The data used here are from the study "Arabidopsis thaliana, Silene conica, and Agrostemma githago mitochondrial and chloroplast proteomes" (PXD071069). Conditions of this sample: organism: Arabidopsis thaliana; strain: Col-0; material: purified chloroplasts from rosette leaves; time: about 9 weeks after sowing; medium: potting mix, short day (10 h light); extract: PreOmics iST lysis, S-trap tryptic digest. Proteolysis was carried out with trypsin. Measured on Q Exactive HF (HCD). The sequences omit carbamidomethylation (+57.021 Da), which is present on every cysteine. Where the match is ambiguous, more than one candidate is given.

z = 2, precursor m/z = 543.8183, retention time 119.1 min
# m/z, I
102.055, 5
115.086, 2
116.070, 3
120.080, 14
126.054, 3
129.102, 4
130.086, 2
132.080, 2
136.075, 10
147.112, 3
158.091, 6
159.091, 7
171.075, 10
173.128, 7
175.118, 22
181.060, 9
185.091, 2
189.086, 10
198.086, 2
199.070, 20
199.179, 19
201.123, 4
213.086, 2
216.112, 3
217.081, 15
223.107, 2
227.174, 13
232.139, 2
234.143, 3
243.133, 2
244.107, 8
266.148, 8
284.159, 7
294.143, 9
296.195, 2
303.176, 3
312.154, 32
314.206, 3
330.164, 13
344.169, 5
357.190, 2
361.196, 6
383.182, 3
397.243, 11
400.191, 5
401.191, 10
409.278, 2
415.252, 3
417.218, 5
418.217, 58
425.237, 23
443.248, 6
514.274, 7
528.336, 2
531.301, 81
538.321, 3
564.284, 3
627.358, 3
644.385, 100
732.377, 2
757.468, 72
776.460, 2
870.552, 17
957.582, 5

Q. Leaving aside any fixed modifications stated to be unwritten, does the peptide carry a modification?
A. No.

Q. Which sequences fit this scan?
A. ESILLLGWR
Confidence: 99%
Could also be: n/a

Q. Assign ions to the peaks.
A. 102.06 [a1] | 158.09 [y1-NH3] | 159.09 [Imm-W] | 173.13 [internal SI-CO] | 175.12 [y1] | 189.09 [a2] | 199.07 [b2-H2O] | 199.18 [internal IL-CO] | 201.12 [internal SI] | 216.11 [internal GW-CO] | 217.08 [b2] | 227.17 [internal IL] | 244.11 [internal GW] | 296.20 [internal SIL-H2O] | 312.15 [b3-H2O] | 314.21 [internal SIL] | 330.16 [b3] | 344.17 [y2-NH3] | 357.19 [internal LGW] | 361.20 [y2] | 401.19 [y3-NH3] | 415.25 [a4] | 418.22 [y3] | 425.24 [b4-H2O] | 443.25 [b4] | 514.27 [y4-NH3] | 531.30 [y4] | 538.32 [b5-H2O] | 627.36 [y5-NH3] | 644.39 [y5] | 757.47 [y6] | 870.55 [y7] | 957.58 [y8]

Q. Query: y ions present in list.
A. y1, y2, y3, y4, y5, y6, y7 and y8.

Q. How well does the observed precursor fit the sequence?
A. The calculated m/z is 543.8189, so the error is -1.2 ppm.

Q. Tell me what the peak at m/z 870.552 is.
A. m/z 870.552 is y7: the last 7 residues (ILLLGWR), charge 1+.

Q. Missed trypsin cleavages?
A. None.